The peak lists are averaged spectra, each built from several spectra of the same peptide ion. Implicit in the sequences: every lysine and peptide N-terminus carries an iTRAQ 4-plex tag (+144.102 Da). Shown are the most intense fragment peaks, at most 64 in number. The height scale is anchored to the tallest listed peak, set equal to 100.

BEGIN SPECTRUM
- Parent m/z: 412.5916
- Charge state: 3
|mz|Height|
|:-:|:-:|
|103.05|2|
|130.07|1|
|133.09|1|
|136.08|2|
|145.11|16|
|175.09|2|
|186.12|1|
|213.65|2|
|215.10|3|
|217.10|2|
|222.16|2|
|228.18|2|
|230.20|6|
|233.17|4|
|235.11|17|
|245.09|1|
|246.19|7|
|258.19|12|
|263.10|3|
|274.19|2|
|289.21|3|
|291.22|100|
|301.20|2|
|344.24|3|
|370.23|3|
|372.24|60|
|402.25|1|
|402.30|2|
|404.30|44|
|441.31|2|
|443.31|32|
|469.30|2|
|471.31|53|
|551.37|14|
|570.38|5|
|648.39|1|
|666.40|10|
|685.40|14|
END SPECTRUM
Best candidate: LNVVDFLK [99%]
Molecular formula: C53[13C]6H98N12[15N]2O14
Theoretical neutral mass: 1234.7529 Da
Cleavages seen: 7 of 7
Order taken from the database: none
What each peak is:
y1	291.22
b2	372.24
b3	471.31
y2	404.30
a3	443.31
int DF-28	235.11
whole tag	145.11
b5	685.40
y3	551.37
b1	258.19
y4	666.40
a1	230.20
b4	570.38
int DF	263.10
int VD	215.10
a2	344.24
y1-17	274.19
y4-18	648.39

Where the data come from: Species of origin: Plasmodium falciparum. The method of fragmentation was HCD.